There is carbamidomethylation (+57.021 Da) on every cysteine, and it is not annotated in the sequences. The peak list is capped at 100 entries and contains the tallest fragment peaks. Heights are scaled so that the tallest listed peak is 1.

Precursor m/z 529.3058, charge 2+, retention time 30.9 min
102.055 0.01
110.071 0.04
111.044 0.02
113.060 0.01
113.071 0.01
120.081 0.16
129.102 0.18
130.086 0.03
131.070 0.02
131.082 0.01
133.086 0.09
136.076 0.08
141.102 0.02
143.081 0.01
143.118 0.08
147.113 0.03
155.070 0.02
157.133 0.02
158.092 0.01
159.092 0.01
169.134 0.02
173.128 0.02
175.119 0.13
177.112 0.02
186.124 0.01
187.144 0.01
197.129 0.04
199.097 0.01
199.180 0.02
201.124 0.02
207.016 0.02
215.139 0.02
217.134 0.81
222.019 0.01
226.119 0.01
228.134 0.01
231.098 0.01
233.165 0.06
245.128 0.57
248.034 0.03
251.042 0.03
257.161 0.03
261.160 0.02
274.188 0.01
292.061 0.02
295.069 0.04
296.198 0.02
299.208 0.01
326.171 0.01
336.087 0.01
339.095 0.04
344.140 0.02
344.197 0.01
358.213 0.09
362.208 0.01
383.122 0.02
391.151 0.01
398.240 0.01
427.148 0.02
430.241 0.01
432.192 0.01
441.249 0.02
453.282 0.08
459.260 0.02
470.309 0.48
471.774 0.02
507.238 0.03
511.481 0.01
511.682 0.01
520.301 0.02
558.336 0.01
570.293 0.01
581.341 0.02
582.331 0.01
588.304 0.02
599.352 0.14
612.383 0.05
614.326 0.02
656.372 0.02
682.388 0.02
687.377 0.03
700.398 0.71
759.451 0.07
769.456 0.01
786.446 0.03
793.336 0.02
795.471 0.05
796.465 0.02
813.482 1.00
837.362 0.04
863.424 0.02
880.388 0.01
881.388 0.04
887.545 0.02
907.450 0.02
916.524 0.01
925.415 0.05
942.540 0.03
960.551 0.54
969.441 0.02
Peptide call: PFLTEPVVR (prob. 99%)
Calculated mass: 1056.5968 Da
Error: +0.3 ppm
Protein match: Widerborst, isoform H (wdb, A0A6F7R657)
Termini: one end was not made by the enzyme
Matched peaks:
- imm. E, 102.055
- imm. F, 120.081
- y1-NH3, 158.092
- int PV-CO, 169.134
- y1, 175.119
- int LT-CO, 187.144
- int PV, 197.129
- int LT, 215.139
- a2, 217.134
- int TE, 231.098
- int FL-CO, 233.165
- b2, 245.128
- y2-NH3, 257.161
- int FL, 261.160
- y2, 274.188
- int PVV, 296.198
- int EPV, 326.171
- int FLT-H2O, 344.197
- b3, 358.213
- int FLT, 362.208
- y7-H2O^2+, 398.240
- b4-H2O, 441.249
- y4-NH3, 453.282
- b4, 459.260
- y4, 470.309
- y8-H2O^2+, 471.774
- precursor-H2O^2+, 520.301
- b5-H2O, 570.293
- y5-H2O, 581.341
- b5, 588.304
- y5, 599.352
- y6-H2O, 682.388
- y6, 700.398
- y7-H2O, 795.471
- y7, 813.482
- y8-H2O, 942.540
- y8, 960.551

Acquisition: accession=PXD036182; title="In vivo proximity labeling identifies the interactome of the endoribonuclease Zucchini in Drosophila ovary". The sample under study is from Drosophila melanogaster. Conditions of this sample: material: ovary; genotype: transgenic Zucchini-TurboID; treatment: bait: Zucchini-TurboID; extract: streptavidin-enriched biotinylated peptides. For digestion, trypsin was used. For these measurements the instrument was Orbitrap Eclipse and fragmentation was done by HCD.